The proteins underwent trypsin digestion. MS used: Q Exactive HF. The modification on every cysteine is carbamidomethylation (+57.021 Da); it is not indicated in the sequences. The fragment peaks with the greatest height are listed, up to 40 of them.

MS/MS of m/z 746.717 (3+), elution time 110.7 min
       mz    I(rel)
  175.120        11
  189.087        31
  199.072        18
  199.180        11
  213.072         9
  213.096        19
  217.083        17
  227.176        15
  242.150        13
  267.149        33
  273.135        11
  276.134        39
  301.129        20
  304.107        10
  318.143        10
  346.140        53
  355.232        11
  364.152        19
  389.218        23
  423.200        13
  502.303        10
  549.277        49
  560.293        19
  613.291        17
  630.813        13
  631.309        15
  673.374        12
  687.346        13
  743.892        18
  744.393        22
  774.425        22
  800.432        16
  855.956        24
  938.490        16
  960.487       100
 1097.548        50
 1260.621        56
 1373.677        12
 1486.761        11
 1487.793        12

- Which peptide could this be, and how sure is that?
  - DTFFQILIYHGETIAQWR - 99%

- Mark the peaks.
  y1 175.120
y4 560.293
y5 673.374
y6 774.425
y8 960.487
y9 1097.548
y9^2 549.277
y10 1260.621
y10^2 630.813
y11 1373.677
y11^2 687.346
y12 1486.761
y12^2 743.892
y13^2 800.432
b2 217.083
b3 364.152
y14-NH3^2 855.956
b2-H2O 199.072
b3-H2O 346.140
b10-NH3^2 631.309
a2 189.087
internal-IL-CO 199.180
internal-IL 227.176
internal-QI 242.150
internal-YH-CO 273.135
internal-FQ 276.134
internal-YH 301.129
internal-QIL 355.232
internal-FQI 389.218
internal-FFQ 423.200
internal-FQIL 502.303
y12^2 M+1 744.393

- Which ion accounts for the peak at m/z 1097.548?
  m/z: 1097.548 | Ion: y9 | Description: the last 9 residues (HGETIAQWR), charge 1+